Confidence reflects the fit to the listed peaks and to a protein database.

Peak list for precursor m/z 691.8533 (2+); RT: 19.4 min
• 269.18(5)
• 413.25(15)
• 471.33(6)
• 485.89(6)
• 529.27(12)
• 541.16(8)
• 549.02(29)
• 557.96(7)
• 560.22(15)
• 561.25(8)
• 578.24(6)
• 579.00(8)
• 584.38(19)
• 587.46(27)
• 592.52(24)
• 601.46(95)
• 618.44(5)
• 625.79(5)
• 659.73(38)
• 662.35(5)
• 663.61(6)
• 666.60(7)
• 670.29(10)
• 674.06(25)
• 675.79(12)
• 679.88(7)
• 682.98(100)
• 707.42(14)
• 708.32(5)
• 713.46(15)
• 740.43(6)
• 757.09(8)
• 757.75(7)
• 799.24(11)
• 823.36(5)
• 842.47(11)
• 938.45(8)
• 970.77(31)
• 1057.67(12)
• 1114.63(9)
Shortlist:
1. [TMT6plex]-QIIEEQSGSY, probability 99%
Calculated mass: 1381.6928 Da
Precursor error: -0.6 ppm
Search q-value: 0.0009
Species: Homo sapiens
Neutral mass: 1381.692 Da
Order not shown by the fragments: Q1-I2, S9-Y10
What each peak is:
269.18	y2
413.25	y4
471.33	b2
541.16	y5
584.38	b3
670.29	y6
682.98	precursor-H2O++
713.46	b4
799.24	y7
842.47	b5
970.77	b6
1057.67	b7
1114.63	b8

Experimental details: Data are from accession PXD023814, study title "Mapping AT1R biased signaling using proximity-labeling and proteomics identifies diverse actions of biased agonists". The material is from Homo sapiens. Recorded for this sample: material: cells (streptavidin-enriched proximity-labeled proteins); genotype: doxycycline-inducible AT1R-APEX overexpression; extract: biotin-streptavidin enrichment; method: TMT multiplexed labeling, Orbitrap. Proteolysis was carried out with trypsin. Ions fragmented via CID. The fragment scans are low resolution (about ±0.5 m/z).